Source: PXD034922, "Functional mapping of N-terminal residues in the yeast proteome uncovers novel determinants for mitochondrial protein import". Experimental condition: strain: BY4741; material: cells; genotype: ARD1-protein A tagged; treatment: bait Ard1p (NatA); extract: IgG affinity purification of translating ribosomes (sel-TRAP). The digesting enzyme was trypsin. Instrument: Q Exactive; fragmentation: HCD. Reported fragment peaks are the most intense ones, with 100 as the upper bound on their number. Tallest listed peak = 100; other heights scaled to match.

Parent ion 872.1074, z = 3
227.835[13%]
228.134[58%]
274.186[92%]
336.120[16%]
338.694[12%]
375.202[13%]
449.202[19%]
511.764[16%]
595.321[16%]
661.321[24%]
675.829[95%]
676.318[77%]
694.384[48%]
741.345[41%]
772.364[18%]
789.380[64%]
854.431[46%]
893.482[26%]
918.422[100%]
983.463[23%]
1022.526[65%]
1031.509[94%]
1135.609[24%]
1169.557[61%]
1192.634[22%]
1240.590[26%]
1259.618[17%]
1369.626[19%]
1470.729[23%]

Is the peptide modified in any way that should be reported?
None.

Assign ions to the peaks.
y2 +VR = 274.186; y6 = 661.321; y7 +Q = 789.380; y8 +E = 918.422; y9 +L = 1031.509; y11 +DI = 1259.618; b6 = 595.321; b7 +V = 694.384; b9 +AQ = 893.482; b10 +E = 1022.526; b10^2+ = 511.764; b11 +L = 1135.609; b12 +G = 1192.634; b14 +YD = 1470.729; y7-NH3 = 772.364; b7-H2O^2+ = 338.694; GYD internal = 336.120; LGYD internal = 449.202

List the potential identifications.
TTAAHLVAQELGYDILEQNASDVR (prob. 99%)